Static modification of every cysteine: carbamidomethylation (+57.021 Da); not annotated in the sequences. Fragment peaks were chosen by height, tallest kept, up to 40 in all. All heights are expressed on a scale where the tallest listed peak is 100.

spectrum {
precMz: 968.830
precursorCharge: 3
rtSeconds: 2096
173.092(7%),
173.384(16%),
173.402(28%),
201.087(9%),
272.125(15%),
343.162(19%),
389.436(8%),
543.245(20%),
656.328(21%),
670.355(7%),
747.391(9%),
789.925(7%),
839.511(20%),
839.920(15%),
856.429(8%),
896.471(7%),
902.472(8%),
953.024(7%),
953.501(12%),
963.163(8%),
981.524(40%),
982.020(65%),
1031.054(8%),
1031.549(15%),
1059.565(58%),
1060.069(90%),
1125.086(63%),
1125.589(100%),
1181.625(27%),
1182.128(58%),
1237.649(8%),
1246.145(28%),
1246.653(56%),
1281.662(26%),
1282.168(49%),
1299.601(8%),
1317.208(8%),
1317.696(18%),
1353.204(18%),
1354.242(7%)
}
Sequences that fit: no confident match

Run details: Biological source: Ferrimicrobium acidiphilum DSM 19497. Recorded for this sample: run type: fraction series; strain: DSM 19497; material: cells; fraction: basic reverse phase fraction 10. The digestion used trypsin. MS2 spectra: HCD, acquired on Orbitrap Fusion.